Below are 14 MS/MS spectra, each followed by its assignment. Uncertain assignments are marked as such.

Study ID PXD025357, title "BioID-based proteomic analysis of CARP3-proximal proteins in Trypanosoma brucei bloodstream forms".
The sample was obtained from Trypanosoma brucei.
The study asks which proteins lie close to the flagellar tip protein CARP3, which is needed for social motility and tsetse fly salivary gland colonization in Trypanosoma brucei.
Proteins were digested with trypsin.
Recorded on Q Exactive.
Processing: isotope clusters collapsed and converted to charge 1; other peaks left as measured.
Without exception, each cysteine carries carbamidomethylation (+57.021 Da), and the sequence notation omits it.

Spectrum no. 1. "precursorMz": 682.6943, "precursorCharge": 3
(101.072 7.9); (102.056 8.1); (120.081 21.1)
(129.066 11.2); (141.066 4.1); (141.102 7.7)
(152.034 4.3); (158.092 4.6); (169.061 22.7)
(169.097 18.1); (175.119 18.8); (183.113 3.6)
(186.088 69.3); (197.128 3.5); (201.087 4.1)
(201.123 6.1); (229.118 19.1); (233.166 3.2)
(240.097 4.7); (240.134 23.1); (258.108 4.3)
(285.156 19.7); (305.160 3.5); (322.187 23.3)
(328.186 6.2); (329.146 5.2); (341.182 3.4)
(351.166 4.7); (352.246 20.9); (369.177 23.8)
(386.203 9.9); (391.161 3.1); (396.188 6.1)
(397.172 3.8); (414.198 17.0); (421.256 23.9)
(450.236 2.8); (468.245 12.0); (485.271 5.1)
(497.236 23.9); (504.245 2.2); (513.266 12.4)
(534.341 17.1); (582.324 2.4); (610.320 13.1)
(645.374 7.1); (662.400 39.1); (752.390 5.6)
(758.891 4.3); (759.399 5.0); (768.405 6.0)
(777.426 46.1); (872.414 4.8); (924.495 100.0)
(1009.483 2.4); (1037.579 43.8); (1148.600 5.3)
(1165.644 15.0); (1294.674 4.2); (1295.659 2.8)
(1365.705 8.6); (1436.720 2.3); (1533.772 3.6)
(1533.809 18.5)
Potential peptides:
1. GQVEVPAAEQLFDQIVFR: firm
PTMs: none
Peak assignments: immonium Q = 101.07; immonium E = 102.06; immonium F = 120.08; int(PA-CO) = 141.10; a2 = 158.09; b2-NH3 = 169.06; int(PA) = 169.10; y1 = 175.12; b2 = 186.09; int(VP) = 197.13; int(AE) = 201.09; int(VE-CO) = 201.12; int(VE) = 229.12; int(EQ-H2O) = 240.10; int(PAA) = 240.13; int(EQ) = 258.11; b3 = 285.16; y2-NH3 = 305.16; y2 = 322.19; int(VEV) = 328.19; int(AEQ) = 329.15; int(PAAE) = 369.18; a4 = 386.20; int(FDQ) = 391.16; b4-H2O = 396.19; b4-NH3 = 397.17; b4 = 414.20; y3 = 421.26; a5 = 485.27; int(PAAEQ) = 497.24; int(QLFD) = 504.25; b5 = 513.27; y4 = 534.34; a6 = 582.32; b6 = 610.32; y5-NH3 = 645.37; y5 = 662.40; b8 = 752.39; y13-NH3 2+ = 758.89; y13-NH3 2+ isotope = 759.40; y6 = 777.43; y7 = 924.50; y8 = 1037.58; y9 = 1165.64; y10 = 1294.67; y13 = 1533.81

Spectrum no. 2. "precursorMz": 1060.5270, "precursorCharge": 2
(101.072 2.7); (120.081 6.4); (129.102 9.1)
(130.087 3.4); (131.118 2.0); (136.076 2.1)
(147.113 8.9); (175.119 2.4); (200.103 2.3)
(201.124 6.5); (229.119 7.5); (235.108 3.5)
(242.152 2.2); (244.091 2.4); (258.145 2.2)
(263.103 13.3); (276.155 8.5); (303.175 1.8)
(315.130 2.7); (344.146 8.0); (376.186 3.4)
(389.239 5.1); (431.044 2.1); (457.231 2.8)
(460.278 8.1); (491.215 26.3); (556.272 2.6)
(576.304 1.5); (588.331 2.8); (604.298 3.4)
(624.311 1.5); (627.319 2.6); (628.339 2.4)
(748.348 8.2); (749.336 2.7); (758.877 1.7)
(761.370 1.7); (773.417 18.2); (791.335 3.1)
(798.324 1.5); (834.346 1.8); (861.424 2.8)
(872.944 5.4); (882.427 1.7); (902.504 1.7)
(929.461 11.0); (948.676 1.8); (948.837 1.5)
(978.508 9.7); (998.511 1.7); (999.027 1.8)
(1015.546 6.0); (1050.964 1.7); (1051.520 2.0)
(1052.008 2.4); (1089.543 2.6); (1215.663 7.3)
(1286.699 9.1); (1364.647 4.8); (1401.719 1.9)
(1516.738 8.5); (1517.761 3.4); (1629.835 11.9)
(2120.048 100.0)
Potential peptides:
1. FDLDIDDASLNKGQQALEK: firm
PTMs: none
Peak assignments: immonium Q = 101.07; immonium F = 120.08; y1-H2O = 129.10; y1-NH3 = 130.09; y1 = 147.11; int(QA) = 200.10; int(SL) = 201.12; int(DL) = 229.12; a2 = 235.11; y2-H2O = 258.15; b2 = 263.10; y2 = 276.16; int(DLD) = 344.15; b3 = 376.19; y3 = 389.24; int(DLDI) = 457.23; y4 = 460.28; b4 = 491.22; a5 = 576.30; y5 = 588.33; b5 = 604.30; y14 2+ = 758.88; y7 = 773.42; b7 = 834.35; y16 2+ = 872.94; y9-NH3 = 998.51; y9 = 1015.55; parent-H2O 2+ = 1051.52; parent-NH3 2+ = 1052.01; y11 = 1215.66; y12 = 1286.70; y13 = 1401.72; y14 = 1516.74; y15 = 1629.84; parent = 2120.05

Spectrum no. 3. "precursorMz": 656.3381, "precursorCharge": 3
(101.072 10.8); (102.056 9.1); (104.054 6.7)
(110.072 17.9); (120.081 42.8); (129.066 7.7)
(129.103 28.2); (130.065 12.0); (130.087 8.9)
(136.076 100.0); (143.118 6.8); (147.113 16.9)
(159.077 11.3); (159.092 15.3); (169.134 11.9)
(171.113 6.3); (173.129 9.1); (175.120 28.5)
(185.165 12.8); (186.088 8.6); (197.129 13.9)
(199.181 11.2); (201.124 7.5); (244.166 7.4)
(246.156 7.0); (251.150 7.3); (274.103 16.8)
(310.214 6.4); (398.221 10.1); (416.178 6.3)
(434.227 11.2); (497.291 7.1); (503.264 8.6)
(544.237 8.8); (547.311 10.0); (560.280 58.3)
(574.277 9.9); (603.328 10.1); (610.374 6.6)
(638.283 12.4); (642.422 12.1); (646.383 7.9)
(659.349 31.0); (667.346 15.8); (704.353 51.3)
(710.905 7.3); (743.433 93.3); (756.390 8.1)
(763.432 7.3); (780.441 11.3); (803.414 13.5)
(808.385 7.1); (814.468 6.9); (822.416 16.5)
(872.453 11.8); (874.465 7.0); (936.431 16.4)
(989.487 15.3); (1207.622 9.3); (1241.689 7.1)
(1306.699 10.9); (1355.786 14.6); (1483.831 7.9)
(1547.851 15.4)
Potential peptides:
1. YKEVFPTLDAVCQQLR: good
PTMs: only the fixed ones
Peak assignments: immonium Q = 101.07; immonium E = 102.06; immonium F = 120.08; immonium Y = 136.08; y1 = 175.12; b5 = 667.35; y5 = 704.35; y7 = 874.47; y8 = 989.49

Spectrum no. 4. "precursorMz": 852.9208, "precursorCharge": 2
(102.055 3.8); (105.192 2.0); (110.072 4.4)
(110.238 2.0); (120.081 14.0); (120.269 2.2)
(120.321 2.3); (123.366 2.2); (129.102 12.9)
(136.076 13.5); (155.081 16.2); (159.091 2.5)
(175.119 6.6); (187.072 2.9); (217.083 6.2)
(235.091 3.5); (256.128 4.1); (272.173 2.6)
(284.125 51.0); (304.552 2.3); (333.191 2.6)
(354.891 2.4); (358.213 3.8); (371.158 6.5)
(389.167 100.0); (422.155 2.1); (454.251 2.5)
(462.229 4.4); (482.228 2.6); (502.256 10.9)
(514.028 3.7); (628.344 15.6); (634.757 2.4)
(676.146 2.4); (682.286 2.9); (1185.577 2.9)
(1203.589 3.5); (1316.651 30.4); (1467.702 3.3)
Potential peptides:
1. LKGEESDSPLFLPGES: tentative
Peak assignments: immonium E = 102.06; immonium F = 120.08; int(PG) = 155.08; int(GE) = 187.07; y2-H2O = 217.08; y2 = 235.09; int(PGE) = 284.13; int(PLF) = 358.21; y4-H2O = 371.16; y4 = 389.17; y5 = 502.26; b11-H2O = 1185.58; b11 = 1203.59; b12 = 1316.65

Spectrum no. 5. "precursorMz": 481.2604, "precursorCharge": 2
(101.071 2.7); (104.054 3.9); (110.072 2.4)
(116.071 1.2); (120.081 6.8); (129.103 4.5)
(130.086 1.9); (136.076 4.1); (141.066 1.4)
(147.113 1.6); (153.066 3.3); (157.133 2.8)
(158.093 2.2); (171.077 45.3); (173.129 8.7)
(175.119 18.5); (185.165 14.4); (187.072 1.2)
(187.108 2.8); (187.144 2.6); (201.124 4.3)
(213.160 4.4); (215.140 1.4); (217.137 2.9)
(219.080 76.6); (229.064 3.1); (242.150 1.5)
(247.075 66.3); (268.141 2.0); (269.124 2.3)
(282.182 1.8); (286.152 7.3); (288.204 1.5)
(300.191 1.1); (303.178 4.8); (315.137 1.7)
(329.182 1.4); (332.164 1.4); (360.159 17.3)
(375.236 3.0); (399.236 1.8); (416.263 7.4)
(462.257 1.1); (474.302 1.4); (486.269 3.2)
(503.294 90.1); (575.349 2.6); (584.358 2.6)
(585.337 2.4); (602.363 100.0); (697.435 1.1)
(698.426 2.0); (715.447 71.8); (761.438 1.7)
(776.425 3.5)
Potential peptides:
1. DMLVSLQR: firm
PTMs: none
Peak assignments: immonium Q = 101.07; immonium M = 104.05; y1-NH3 = 158.09; int(SL-CO) = 173.13; y1 = 175.12; int(LV-CO) = 185.17; int(VS) = 187.11; int(SL) = 201.12; int(LV) = 213.16; a2 = 219.08; b2-H2O = 229.06; int(LQ) = 242.15; b2 = 247.08; int(LVS-H2O) = 282.18; y2-NH3 = 286.15; int(LVS) = 300.19; y2 = 303.18; int(SLQ) = 329.18; a3 = 332.16; b3 = 360.16; y3-NH3 = 399.24; y3 = 416.26; y4-NH3 = 486.27; y4 = 503.29; y5-H2O = 584.36; y5-NH3 = 585.34; y5 = 602.36; y6-H2O = 697.44; y6-NH3 = 698.43; y6 = 715.45

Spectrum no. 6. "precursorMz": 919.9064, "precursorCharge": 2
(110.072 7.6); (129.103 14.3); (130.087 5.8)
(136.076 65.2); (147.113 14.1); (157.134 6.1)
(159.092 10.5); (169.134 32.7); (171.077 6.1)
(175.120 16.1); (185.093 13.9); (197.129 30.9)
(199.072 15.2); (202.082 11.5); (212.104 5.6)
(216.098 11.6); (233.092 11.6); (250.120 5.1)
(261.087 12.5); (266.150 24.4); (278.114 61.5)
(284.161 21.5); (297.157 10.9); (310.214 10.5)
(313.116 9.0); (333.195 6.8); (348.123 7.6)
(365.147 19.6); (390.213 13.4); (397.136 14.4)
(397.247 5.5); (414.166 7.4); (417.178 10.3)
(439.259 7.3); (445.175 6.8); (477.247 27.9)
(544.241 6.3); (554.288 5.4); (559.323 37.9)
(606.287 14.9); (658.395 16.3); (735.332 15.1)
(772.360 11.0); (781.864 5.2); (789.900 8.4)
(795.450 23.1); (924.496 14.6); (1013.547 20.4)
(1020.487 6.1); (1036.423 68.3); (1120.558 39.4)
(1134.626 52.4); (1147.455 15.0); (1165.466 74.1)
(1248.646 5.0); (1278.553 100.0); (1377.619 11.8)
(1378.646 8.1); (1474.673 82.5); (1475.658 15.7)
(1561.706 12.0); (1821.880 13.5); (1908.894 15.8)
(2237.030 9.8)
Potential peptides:
1. YNSPVLEDGEEESGWK: firm
PTMs: none
Peak assignments: y1-H2O = 129.10; y1-NH3 = 130.09; immonium Y = 136.08; y1 = 147.11; immonium W = 159.09; int(PV-CO) = 169.13; int(SP) = 185.09; int(PV) = 197.13; int(NS) = 202.08; a2 = 250.12; b2-NH3 = 261.09; int(SPV-H2O) = 266.15; b2 = 278.11; int(SPV) = 284.16; int(PVL) = 310.21; y2 = 333.20; b3-NH3 = 348.12; b3 = 365.15; y3 = 390.21; int(SPVL) = 397.25; int(PVLE) = 439.26; b4-NH3 = 445.18; y4 = 477.25; b5-NH3 = 544.24; y5 = 606.29; y6 = 735.33; y9 = 1036.42; y10-H2O = 1147.46; y10 = 1165.47; y11 = 1278.55; y12 = 1377.62; y13 = 1474.67; y14 = 1561.71

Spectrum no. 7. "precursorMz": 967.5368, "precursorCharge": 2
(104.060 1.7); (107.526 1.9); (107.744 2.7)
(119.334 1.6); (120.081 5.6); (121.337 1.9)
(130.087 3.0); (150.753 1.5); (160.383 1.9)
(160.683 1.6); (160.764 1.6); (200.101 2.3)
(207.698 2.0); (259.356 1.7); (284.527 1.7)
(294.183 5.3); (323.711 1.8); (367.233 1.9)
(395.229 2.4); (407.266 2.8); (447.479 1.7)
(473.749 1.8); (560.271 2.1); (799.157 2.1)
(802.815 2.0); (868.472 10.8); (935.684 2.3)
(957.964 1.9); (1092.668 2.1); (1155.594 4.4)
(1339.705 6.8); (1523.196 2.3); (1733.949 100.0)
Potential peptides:
1. VTPPSIALGTGLESGFLFK: good
PTMs: none
Peak assignments: immonium F = 120.08; y1-NH3 = 130.09; y2 = 294.18; a4 = 367.23; b4 = 395.23; y3 = 407.27; y11 = 1155.59; y17 = 1733.95

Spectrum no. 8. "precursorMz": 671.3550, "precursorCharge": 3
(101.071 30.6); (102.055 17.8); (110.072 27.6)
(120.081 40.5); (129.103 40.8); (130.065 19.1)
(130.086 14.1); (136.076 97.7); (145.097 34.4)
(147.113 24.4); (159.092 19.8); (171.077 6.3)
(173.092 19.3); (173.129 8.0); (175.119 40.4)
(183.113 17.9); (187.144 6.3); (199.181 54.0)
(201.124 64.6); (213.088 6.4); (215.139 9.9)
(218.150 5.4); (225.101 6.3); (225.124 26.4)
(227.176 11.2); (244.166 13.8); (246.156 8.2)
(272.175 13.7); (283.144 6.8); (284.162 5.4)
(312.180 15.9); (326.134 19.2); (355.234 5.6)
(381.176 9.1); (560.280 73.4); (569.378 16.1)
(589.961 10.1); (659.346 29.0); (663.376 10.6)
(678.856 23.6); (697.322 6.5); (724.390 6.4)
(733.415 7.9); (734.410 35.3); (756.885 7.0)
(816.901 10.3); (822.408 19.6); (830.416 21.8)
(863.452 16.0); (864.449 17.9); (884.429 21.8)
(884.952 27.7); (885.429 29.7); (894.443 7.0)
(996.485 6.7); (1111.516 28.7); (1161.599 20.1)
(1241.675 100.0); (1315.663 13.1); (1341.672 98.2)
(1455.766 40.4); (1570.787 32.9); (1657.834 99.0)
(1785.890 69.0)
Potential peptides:
1. LIQSDVDGLNAVAQEQRR: good
PTMs: none
Peak assignments: immonium Q = 101.07; immonium E = 102.06; y1 = 175.12; a2 = 199.18; b2 = 227.18; b3 = 355.23; y12 2+ = 678.86; y11 = 1241.68; y13 = 1455.77; y14 = 1570.79; y15 = 1657.83; y16 = 1785.89

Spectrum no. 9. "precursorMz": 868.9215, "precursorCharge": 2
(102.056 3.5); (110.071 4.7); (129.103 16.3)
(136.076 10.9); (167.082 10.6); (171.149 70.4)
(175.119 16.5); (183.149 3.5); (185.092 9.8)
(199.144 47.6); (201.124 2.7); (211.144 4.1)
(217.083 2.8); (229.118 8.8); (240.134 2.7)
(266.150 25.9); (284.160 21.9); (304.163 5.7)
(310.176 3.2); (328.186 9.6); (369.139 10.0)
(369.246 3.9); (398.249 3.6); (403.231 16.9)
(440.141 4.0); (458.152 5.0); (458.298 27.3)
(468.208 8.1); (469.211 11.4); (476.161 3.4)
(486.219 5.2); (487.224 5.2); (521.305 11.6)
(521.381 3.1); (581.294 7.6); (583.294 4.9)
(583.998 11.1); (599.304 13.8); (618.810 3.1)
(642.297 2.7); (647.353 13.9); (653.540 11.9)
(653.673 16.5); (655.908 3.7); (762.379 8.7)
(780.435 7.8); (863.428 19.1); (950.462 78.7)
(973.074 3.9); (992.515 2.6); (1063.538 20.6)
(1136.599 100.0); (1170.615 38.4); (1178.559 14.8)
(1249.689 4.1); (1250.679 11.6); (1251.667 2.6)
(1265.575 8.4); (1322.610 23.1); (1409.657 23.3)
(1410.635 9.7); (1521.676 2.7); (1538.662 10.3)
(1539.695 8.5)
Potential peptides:
1. VVESGSDLSTDMIVER: firm
PTMs: none
Peak assignments: immonium E = 102.06; a2 = 171.15; y1 = 175.12; b2 = 199.14; int(LS) = 201.12; int(ES) = 217.08; int(VE) = 229.12; y2 = 304.16; b3-H2O = 310.18; b3 = 328.19; y3 = 403.23; y5 = 647.35; y6 = 762.38; y7 = 863.43; y8 = 950.46; y9 = 1063.54; y10 = 1178.56; y12 = 1322.61; y13 = 1409.66; y14-NH3 = 1521.68

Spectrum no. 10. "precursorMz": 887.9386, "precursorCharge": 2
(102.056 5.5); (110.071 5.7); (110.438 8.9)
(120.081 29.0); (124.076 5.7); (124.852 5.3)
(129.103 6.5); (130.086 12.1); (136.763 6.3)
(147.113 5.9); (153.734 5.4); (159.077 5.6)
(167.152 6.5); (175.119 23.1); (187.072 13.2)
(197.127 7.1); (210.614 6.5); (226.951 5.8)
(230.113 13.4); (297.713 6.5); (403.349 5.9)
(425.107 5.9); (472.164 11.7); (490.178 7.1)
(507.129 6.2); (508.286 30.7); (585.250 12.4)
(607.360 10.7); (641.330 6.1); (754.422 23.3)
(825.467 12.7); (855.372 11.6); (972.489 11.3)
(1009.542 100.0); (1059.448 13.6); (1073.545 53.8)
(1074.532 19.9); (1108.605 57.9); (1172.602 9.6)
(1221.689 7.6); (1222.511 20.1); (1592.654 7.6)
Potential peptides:
1. DASDTLVTM[Oxidation]AFVGYLR: firm
PTMs: oxidation on M9
Peak assignments: immonium F = 120.08; a2 = 159.08; y1 = 175.12; b2 = 187.07; b5-H2O = 472.16; b5 = 490.18; y4 = 508.29; b6-H2O = 585.25; y5 = 607.36; y6 = 754.42; y7 = 825.47; y8 = 972.49; y9-CH4SO = 1009.54; y9 = 1073.55; y10 = 1172.60

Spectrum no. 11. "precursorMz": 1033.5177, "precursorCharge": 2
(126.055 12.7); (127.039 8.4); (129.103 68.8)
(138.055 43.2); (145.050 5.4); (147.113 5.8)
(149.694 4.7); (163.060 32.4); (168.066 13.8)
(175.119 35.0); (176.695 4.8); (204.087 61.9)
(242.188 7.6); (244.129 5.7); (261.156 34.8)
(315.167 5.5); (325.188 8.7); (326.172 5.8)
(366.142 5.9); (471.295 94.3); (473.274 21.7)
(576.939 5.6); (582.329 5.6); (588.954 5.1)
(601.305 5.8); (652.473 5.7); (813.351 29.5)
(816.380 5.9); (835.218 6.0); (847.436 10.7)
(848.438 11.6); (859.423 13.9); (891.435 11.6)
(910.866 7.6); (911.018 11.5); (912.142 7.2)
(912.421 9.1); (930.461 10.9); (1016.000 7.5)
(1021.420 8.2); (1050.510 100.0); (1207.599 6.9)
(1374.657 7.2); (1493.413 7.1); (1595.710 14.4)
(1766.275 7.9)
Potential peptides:
1. LKGTYETTNQAMQEPLNK: good
PTMs: none
Peak assignments: y1-H2O = 129.10; y1 = 147.11; b2 = 242.19; y2-NH3 = 244.13; y2 = 261.16; int(PLN) = 325.19; y4 = 471.30; y5-H2O = 582.33; y7 = 859.42; y8 = 930.46; b11 = 1207.60; y12 = 1374.66; b14 = 1595.71

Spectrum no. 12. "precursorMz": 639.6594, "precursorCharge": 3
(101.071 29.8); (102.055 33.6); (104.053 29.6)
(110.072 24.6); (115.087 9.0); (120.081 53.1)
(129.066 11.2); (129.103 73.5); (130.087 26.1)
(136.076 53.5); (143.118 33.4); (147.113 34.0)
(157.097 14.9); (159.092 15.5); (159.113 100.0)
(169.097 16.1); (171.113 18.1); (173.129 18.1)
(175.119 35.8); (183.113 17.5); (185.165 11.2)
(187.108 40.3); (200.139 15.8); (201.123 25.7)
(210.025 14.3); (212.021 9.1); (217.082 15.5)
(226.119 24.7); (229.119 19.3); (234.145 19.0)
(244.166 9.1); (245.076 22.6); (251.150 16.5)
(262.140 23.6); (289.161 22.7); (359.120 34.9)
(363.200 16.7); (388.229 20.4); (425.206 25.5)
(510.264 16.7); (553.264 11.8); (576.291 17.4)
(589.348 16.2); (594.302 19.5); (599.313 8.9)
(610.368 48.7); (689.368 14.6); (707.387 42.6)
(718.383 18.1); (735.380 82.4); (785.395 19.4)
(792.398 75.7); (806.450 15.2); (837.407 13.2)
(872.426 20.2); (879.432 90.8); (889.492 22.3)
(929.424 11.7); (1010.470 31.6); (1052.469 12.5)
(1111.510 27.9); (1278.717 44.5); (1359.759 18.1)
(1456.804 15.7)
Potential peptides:
1. LHNGATLVTMSGPQFSTR: firm
PTMs: none
Peak assignments: immonium Q = 101.07; immonium M = 104.05; immonium H = 110.07; immonium F = 120.08; y1 = 175.12; b2 = 251.15; y3 = 363.20; y4 = 510.26; b6-H2O = 576.29; b6 = 594.30; b7-H2O = 689.37; b7 = 707.39; y6 = 735.38; y7 = 792.40; b8 = 806.45; y8 = 879.43; b9-H2O = 889.49; y9 = 1010.47; y10 = 1111.51

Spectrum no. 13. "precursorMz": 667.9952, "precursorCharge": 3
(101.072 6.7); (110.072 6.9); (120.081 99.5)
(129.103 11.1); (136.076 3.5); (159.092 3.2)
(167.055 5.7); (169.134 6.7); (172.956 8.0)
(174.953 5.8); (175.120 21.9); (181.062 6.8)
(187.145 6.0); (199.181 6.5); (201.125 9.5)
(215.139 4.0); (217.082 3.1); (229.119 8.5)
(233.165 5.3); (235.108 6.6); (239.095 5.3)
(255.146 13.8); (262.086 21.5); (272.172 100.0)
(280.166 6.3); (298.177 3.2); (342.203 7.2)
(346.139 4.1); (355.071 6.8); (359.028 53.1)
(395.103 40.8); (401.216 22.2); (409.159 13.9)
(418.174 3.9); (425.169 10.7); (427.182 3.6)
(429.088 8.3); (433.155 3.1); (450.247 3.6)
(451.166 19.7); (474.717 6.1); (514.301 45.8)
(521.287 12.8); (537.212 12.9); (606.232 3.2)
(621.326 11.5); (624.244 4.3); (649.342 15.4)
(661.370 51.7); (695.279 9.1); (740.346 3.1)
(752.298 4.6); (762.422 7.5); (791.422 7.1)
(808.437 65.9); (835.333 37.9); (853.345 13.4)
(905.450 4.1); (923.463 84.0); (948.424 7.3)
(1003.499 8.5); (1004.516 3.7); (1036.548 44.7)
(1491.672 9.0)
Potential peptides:
1. NM[Oxidation]FQSAGTILDFFLEPR: firm
PTMs: oxidation on M2
Peak assignments: immonium Q = 101.07; immonium F = 120.08; y1 = 175.12; int(TI-CO) = 187.15; int(LD-CO) = 201.13; int(TI) = 215.14; int(LD) = 229.12; y2-NH3 = 255.15; b2 = 262.09; y2 = 272.17; int(ILD) = 342.20; y3 = 401.22; b3 = 409.16; y4 = 514.30; b4 = 537.21; b5-H2O = 606.23; b5 = 624.24; y5 = 661.37; b6 = 695.28; b7 = 752.30; y6-NH3 = 791.42; y6 = 808.44; b8-H2O = 835.33; b8 = 853.35; y7-H2O = 905.45; y7 = 923.46; b9-H2O = 948.42; y8 = 1036.55

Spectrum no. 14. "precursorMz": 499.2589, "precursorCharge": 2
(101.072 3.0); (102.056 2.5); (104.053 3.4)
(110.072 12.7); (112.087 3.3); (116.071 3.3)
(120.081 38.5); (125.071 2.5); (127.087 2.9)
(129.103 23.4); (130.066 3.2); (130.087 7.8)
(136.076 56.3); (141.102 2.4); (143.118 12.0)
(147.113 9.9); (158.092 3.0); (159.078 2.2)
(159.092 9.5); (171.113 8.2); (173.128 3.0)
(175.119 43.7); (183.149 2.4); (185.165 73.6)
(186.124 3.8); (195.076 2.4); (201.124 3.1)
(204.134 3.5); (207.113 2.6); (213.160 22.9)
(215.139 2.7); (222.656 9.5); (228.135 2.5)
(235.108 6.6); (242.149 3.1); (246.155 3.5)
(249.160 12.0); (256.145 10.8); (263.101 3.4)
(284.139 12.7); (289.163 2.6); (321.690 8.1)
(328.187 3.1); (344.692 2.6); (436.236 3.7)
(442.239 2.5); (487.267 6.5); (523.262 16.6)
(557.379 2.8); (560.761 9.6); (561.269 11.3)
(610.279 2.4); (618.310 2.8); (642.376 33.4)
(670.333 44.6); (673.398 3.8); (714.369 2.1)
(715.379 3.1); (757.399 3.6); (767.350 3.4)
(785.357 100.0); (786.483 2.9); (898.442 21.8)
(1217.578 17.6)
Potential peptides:
1. VLDFSFNR: firm
PTMs: none
Peak assignments: immonium R-NH3 = 112.09; immonium F = 120.08; y1-NH3 = 158.09; y1 = 175.12; a2 = 185.17; int(FS-CO) = 207.11; b2 = 213.16; int(FS) = 235.11; int(DF) = 263.10; y2 = 289.16; b3 = 328.19; y3 = 436.24; y4 = 523.26; y5 = 670.33; y6-H2O = 767.35; y6 = 785.36; y7 = 898.44